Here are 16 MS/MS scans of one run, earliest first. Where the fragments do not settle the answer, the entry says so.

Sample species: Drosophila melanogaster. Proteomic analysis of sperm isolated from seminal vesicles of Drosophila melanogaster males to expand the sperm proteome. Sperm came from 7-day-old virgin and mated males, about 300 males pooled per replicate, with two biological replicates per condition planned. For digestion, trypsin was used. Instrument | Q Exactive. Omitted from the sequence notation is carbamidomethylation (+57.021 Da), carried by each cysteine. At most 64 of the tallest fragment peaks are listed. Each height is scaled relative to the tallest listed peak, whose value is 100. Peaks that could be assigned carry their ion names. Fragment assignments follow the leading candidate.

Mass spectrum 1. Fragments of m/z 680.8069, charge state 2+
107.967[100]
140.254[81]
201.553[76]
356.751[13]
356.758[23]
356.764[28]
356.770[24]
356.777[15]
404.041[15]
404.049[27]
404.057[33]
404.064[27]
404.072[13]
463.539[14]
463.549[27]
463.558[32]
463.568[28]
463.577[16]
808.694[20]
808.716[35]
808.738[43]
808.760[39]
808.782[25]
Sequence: none found

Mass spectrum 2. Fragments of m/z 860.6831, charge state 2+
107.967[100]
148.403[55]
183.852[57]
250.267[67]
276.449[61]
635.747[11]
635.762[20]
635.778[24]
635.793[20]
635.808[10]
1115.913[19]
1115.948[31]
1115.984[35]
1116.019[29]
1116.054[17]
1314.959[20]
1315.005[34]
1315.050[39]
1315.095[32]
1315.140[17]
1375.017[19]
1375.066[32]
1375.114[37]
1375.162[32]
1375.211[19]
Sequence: not identified

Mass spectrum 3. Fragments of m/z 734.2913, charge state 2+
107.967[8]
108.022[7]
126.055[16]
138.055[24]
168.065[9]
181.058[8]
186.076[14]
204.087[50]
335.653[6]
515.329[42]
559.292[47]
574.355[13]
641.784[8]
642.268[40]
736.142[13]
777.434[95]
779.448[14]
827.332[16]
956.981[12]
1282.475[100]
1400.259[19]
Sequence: not identified

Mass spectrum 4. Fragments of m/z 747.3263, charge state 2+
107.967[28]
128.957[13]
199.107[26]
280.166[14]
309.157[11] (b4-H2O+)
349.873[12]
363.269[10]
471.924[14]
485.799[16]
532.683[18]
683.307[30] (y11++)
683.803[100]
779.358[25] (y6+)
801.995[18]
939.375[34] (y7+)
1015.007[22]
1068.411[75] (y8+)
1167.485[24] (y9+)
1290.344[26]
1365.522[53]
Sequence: GAPTVECTCTQNR
Estimated confidence: 90%

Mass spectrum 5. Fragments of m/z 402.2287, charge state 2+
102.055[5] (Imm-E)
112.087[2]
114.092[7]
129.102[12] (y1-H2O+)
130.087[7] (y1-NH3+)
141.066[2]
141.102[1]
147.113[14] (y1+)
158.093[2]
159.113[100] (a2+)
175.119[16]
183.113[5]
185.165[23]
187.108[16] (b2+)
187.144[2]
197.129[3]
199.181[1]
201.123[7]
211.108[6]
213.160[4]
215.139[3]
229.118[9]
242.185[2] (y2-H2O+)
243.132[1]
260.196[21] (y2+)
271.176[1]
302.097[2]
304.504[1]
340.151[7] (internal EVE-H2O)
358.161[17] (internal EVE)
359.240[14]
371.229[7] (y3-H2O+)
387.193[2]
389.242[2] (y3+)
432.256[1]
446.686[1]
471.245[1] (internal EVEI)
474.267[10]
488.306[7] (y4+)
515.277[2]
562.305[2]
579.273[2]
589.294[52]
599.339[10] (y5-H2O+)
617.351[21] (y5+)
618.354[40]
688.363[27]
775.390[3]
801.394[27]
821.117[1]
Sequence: SVEVEIK
Estimated confidence: 90%

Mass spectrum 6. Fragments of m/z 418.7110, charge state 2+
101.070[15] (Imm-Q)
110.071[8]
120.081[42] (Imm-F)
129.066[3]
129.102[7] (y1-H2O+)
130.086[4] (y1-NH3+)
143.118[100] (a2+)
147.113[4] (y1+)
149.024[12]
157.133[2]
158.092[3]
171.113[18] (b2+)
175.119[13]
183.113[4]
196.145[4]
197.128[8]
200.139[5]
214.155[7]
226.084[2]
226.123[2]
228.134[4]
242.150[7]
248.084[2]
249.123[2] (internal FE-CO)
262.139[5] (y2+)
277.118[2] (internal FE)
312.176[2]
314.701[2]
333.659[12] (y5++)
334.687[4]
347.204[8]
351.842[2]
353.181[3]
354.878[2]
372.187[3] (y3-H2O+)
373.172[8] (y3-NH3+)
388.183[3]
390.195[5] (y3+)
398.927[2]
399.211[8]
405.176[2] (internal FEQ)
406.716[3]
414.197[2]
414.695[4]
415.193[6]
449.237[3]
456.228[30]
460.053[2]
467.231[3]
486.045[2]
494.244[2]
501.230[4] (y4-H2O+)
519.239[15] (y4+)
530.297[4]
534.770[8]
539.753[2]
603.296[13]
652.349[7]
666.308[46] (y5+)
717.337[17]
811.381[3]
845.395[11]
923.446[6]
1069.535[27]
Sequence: GLFEQDK
Estimated confidence: 90%
Looks chimeric with: AVQLQNFGSHR, charge 3, m/z 419.55; its peaks: y1+ 175.12, y2+ 312.18, y3+ 399.21, y4+ 456.23, y5+ 603.30, y6+ 717.34, y7+ 845.40

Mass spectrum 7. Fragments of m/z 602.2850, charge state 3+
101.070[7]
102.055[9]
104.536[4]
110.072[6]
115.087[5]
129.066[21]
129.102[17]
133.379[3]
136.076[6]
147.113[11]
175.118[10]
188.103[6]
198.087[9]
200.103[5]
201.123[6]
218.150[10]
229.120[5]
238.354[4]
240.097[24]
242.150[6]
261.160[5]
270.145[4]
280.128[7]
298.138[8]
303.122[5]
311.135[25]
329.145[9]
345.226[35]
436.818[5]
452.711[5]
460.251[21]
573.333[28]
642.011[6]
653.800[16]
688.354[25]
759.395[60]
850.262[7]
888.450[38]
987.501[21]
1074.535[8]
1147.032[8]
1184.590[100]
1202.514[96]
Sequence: unassigned

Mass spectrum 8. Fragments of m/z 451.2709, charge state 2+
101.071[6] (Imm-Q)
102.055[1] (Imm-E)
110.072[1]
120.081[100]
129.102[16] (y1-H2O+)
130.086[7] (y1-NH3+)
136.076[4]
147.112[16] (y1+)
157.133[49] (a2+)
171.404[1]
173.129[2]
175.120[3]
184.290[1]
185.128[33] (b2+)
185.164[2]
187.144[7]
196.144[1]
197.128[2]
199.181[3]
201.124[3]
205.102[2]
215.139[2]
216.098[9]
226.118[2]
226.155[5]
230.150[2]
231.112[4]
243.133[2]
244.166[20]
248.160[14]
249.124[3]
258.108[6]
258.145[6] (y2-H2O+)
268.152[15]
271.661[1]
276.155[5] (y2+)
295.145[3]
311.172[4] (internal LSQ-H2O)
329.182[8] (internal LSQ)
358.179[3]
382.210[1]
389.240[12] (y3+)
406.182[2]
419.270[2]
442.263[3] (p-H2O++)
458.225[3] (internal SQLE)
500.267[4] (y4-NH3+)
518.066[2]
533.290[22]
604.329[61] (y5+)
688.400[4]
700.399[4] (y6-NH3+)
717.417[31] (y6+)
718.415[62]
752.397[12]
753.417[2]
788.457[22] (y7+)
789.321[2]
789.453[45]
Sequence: LALSQLEK
Estimated confidence: 95%

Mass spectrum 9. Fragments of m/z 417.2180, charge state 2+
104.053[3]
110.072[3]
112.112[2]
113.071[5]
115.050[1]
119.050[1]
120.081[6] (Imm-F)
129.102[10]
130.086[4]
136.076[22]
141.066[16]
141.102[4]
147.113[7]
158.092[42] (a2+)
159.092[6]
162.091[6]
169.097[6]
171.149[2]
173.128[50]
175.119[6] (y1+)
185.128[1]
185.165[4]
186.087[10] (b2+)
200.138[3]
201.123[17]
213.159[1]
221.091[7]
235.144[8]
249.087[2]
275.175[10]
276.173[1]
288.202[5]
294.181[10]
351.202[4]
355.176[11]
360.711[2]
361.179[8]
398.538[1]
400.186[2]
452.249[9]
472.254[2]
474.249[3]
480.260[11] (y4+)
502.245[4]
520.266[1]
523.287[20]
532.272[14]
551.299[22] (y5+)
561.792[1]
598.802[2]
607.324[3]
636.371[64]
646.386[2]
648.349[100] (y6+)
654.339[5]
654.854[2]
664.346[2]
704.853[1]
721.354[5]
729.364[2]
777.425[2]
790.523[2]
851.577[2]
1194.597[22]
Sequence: NAPAGFTR
Estimated confidence: 55%

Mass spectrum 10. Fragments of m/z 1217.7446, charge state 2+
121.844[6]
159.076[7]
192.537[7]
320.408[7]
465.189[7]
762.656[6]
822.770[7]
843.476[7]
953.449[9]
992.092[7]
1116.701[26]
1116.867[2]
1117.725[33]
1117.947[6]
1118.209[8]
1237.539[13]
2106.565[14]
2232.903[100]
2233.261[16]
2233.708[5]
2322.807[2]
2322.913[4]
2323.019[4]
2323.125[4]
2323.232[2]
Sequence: no peptide assigned

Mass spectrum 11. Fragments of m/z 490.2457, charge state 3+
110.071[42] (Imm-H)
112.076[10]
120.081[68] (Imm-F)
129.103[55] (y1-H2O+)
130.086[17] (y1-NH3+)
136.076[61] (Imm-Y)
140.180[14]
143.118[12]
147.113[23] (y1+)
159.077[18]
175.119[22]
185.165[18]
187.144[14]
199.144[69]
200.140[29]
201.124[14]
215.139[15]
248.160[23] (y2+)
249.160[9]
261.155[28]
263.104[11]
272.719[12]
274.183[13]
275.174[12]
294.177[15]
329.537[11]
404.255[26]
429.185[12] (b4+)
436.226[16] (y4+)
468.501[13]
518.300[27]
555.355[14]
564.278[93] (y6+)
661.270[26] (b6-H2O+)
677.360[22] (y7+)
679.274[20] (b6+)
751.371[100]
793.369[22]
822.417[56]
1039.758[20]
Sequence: SGHFSYILGAGMTK
Estimated confidence: 98%

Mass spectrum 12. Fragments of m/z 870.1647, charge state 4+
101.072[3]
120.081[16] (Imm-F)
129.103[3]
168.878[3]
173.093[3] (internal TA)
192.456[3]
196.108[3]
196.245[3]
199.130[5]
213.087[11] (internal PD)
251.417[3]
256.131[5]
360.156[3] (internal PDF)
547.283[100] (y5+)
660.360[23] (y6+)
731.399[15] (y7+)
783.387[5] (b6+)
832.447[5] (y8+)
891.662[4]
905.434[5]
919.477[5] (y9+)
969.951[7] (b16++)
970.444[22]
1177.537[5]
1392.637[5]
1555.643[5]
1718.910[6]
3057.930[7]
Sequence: RHQLTM[Oxidation]PTENLEDQTQPDFFNSTALPSSTR
Estimated confidence: 60%

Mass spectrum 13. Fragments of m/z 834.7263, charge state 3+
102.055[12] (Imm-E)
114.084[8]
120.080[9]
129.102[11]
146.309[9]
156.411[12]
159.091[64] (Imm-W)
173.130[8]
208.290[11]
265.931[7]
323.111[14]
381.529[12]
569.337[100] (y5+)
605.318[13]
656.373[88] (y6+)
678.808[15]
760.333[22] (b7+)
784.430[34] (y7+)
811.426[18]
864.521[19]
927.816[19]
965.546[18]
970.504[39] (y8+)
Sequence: NHPPENAIDGTEAWWQSPPLSR
Estimated confidence: 60%

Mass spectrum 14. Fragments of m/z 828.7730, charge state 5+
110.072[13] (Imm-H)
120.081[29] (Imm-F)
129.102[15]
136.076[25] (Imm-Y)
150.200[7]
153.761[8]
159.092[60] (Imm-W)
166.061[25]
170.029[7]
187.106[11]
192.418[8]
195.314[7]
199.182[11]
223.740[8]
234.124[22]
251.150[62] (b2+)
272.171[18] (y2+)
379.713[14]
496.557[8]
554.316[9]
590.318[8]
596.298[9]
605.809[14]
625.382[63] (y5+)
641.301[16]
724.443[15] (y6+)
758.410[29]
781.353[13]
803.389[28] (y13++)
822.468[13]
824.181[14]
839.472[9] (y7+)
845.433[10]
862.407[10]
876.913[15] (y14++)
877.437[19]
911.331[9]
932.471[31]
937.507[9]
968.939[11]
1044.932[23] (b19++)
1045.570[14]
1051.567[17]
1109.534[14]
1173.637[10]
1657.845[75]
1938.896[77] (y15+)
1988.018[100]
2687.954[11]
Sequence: IHPFDESDFTHYAQDGNGGIWFCDINTYDVPQKPR
Estimated confidence: 90%

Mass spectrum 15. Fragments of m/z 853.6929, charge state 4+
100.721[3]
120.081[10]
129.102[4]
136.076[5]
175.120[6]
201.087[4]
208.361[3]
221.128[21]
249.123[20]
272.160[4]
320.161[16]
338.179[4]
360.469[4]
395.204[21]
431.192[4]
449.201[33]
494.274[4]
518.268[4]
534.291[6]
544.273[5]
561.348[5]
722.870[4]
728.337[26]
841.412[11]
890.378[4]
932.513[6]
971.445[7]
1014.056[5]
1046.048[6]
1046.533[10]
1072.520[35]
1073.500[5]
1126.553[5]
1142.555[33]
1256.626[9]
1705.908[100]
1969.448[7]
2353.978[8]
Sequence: no confident match
Some peaks fit a peptide that may have been co-isolated: TFAEIATEISM[Oxidation]VGYR, charge 2, m/z 852.42; its peaks: y1+ 175.12, b2+ 249.12, b3+ 320.16, y2+ 338.18, y3+ 395.20, b4+ 449.20, y4+ 494.27, y6+ 728.34, y10+ 1142.56

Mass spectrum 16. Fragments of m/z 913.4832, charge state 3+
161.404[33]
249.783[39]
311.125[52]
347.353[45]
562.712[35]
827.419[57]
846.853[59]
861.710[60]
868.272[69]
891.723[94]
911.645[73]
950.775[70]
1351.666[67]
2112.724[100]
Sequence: not identified